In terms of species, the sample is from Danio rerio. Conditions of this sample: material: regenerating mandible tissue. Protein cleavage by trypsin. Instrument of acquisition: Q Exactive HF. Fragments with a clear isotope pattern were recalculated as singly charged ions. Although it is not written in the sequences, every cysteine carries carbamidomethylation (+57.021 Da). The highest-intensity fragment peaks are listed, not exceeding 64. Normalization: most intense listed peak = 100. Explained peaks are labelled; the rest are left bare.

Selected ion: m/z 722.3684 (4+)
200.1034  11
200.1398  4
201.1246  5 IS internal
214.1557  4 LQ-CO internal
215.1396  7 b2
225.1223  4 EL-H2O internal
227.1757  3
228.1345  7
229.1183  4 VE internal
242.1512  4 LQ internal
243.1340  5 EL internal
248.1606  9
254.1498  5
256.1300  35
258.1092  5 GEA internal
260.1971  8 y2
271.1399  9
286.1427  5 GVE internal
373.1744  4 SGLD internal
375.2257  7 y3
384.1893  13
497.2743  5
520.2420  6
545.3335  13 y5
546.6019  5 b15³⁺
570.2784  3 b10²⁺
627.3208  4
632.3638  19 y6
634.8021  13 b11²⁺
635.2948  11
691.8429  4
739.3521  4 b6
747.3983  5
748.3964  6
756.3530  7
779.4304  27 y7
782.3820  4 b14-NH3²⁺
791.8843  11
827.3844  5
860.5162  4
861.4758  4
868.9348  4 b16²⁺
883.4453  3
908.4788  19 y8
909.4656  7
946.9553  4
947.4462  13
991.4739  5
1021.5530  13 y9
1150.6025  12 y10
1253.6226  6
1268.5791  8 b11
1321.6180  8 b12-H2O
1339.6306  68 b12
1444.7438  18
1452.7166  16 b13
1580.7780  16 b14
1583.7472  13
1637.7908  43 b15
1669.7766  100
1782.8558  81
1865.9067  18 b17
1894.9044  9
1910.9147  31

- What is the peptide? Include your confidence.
  TISHYHETLGEALQGVELEFSGLDIK (firm)